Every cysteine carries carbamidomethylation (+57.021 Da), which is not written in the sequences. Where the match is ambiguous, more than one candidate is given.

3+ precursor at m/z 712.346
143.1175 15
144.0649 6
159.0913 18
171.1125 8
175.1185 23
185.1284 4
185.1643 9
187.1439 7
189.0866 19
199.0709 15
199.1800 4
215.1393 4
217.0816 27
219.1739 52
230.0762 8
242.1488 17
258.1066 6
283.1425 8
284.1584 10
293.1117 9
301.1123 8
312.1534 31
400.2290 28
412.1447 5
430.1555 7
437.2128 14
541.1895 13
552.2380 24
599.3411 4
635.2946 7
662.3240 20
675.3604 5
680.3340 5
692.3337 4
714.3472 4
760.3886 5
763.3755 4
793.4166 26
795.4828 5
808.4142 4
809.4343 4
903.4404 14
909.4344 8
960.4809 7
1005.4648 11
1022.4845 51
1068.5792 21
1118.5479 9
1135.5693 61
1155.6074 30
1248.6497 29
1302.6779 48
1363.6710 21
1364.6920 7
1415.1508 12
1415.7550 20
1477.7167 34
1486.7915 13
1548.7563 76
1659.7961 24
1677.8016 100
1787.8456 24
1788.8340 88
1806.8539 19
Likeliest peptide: DTLQEANDILNN[+0.9840]LKDFDR
P(correct): 80%
Lower-ranked matches: DTLQEANDILN[+0.9840]NLKDFDR (20%)
Source protein: Laminin subunit gamma-1 (LAMC1, P11047)
Protein positions: 1358-1375
Taxon: Homo sapiens
Fragment annotation, taking the likeliest candidate:
* 175.12 = y1
* 187.14 = internal-TL-28
* 189.09 = a2
* 199.07 = b2-18
* 215.14 = internal-TL
* 217.08 = b2
* 230.08 = internal-ND
* 242.15 = internal-LQ
* 258.11 = internal-QE
* 301.11 = internal-AND
* 312.15 = b3-18
* 430.16 = internal-EAND
* 437.21 = y3
* 552.24 = y4
* 662.32 = y5-18
* 680.33 = y5
* 793.42 = y6
* 903.44 = y15^2
* 1005.46 = y8-17
* 1022.48 = y8
* 1118.55 = y9-17
* 1135.57 = y9
* 1248.65 = y10
* 1363.67 = y11
* 1477.72 = y12
* 1548.76 = y13
* 1659.80 = y14-18
* 1677.80 = y14
* 1787.85 = y15-18
* 1788.83 = y15-17

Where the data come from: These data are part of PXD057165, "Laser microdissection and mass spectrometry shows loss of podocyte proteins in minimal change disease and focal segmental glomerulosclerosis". Species of origin: Homo sapiens. Sample details: material: kidney glomeruli (laser-microdissected, FFPE biopsy); clinical group: membranous nephropathy. Protease for the digest: trypsin. These spectra were measured on Q Exactive.